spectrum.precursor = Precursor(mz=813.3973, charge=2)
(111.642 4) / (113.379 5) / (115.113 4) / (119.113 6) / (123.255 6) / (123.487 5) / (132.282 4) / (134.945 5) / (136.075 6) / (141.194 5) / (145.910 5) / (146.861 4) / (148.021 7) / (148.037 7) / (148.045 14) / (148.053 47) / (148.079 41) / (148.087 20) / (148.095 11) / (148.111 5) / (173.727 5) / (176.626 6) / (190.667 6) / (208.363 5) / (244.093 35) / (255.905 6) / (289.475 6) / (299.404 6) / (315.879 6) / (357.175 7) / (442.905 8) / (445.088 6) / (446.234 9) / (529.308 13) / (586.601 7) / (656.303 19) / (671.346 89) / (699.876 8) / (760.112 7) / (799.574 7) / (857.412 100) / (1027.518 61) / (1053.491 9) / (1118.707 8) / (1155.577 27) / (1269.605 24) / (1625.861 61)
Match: [Carbamidomethyl]-ADLNQGIGEPQSPSR (60%); AD[Carbamidomethyl]LNQGIGEPQSPSR (15%); another sequence or form (25%)
The fragments leave the site open.
Explained peaks, taking the likeliest candidate: 446.234 is y4, 671.346 is y6, 857.412 is y8, 1027.518 is y10, 1155.577 is y11, 1269.605 is y12, 244.093 is b2, 357.175 is b3, 656.303 is b6

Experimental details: Organism(s): Homo sapiens. The sample: strain: Jurkat T cells with Raji B cells; material: cell lysate; extract: Strep-Tactin affinity purification of PD-1 complexes. Protein cleavage by trypsin. The measurements were made on Orbitrap Fusion Lumos. These are deconvoluted peaks, so an ion of higher charge, the precursor included, can appear at its 1+ m/z.